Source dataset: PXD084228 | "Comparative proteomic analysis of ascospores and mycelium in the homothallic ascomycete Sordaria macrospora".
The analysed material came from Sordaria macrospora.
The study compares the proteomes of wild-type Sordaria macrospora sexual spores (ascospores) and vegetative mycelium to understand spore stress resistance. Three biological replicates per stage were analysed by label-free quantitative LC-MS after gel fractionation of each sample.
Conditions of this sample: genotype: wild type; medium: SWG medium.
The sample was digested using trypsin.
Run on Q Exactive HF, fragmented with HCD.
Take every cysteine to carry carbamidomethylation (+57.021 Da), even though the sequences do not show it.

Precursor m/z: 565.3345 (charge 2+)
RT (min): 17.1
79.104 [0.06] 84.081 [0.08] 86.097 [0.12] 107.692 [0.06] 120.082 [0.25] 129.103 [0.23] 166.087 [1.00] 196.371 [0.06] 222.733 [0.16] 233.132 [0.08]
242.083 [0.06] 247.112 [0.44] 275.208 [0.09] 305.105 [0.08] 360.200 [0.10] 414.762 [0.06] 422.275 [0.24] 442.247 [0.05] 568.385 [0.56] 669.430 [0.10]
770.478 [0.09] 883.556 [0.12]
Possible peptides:
1. VM(ox)LTTPPVKK 0.90
Modifications: oxidation on M2
Calculated mass: 1128.6577 Da
Mass error: -2.8 ppm
Cleavages seen: 5 of 9
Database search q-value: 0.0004
Species: Sordaria macrospora
Precursor neutral mass: 1128.654 Da
Residues the ladder does not order: V1-M2, P6-V8
Ions assigned: 275.208 (y2); 568.385 (y5); 669.430 (y6); 770.478 (y7); 883.556 (y8); 247.112 (b2); 360.200 (b3); 129.103 (y1-18); 422.275 (int. PPVK); 84.081 (imm K-17); 86.097 (imm L/I)